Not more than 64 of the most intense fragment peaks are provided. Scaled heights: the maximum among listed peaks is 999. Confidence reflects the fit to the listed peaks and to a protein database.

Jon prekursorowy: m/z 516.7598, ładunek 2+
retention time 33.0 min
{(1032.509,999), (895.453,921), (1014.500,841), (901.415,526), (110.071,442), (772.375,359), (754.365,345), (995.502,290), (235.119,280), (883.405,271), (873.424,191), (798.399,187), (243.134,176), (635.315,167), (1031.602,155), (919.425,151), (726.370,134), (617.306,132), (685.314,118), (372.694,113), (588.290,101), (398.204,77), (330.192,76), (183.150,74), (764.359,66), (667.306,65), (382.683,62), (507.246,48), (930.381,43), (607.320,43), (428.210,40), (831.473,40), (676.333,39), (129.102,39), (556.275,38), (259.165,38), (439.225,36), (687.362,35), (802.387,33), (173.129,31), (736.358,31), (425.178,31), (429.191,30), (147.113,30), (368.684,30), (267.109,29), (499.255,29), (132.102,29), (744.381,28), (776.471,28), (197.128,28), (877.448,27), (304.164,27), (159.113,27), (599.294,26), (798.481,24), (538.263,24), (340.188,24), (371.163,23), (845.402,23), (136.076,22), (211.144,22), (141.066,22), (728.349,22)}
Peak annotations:
132.102,y1 +L
398.204,y3 +HE
499.255,y4 +T
556.275,y5 +G
685.314,y6 +E
798.399,y7 +L
895.453,y8 +P
235.119,b2 +HP
635.315,b6
772.375,b7 +H
901.415,b8 +E
243.134,y2-H2O
538.263,y5-H2O
667.306,y6-H2O
877.448,y8-H2O
439.225,y8-H2O 2+
330.192,b3-H2O
617.306,b6-H2O
754.365,b7-H2O
883.405,b8-H2O
607.320,a6
744.381,a7
1032.509,p
183.150,int. PL-CO
211.144,int. PL
267.109,int. HE
340.188,int. PLE
425.178,int. EGTH
110.071,immonium H
Potential peptides:
1. HPLEGTHEL (0.99)
Modified residues: none | Monoisotopic mass: 1031.5036 Da | Error: +1.4 ppm | Intensity explained: 66% | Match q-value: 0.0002 | From protein: Zinc finger CCCH domain-containing protein 7A (ZC3H7A, Q8IWR0) | Protein positions: 434-442 | Protein's organism: Homo sapiens | Precursor neutral mass: 1031.505 Da | Order taken from the database: none
Likely also present: GTADVHFER, charge 2, m/z 516.25; its peaks: y2 304.164, y4 588.290, y5 687.362, y6 802.387, y7 873.424

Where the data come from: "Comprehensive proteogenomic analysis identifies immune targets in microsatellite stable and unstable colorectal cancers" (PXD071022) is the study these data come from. Source species: Homo sapiens. Experimental condition: material: primary tumor tissue (colon); clinical group: colorectal adenocarcinoma; extract: HLA class I peptides (W6/32 immunoprecipitation). Undigested sample; no protease applied. Instrument: Orbitrap Ascend.